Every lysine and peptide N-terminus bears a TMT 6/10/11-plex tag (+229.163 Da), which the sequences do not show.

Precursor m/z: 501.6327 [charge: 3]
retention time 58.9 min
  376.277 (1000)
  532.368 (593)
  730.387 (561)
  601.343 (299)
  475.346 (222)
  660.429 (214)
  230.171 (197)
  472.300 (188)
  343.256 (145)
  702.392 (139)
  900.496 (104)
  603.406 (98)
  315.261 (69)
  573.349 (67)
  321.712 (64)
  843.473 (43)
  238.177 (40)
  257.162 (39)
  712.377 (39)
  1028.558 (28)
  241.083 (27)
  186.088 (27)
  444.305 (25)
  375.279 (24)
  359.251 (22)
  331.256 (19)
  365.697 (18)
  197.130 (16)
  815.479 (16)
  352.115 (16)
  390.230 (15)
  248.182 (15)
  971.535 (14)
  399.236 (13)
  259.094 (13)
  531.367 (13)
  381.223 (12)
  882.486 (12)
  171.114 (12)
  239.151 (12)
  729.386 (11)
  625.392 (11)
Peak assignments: 376.28 [y1+], 532.37 [y3+], 730.39 [b4+], 601.34 [b3+], 475.35 [y2+], 660.43 [y5+], 230.17 [tag ion], 472.30 [b2+], 343.26 [b1+], 702.39 [a4+], 900.50 [b6+], 603.41 [y4+], 315.26 [a1+], 573.35 [a3+], 843.47 [b5+], 238.18 [y2++], 712.38 [b4-H2O+], 1028.56 [b8+], 241.08 [internal EE-H2O], 186.09 [internal GAG], 444.31 [a2+], 359.25 [y1-NH3+], 815.48 [a5+], 971.54 [b7+], 259.09 [internal EE], 882.49 [b6-H2O+], 171.11 [internal IG]
Sequence: IEEEIGAGVK
Reliability: very strong, 99%
Formula: C61[13C]8H117N13[15N]2O21 | Calculated mass: 1501.8758 Da | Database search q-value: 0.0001 | Measured neutral mass: 1501.876 Da

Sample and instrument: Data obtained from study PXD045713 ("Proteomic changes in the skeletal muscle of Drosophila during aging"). The sample originates from Drosophila melanogaster. Conditions of this sample: run type: fraction series; strain: w1118; material: thorax (skeletal muscle), male; mixed conditions: age 1 week and 8 weeks; fraction: 6. The digestion used trypsin. Mass spectrometer: Orbitrap Fusion. Fragmentation method: HCD.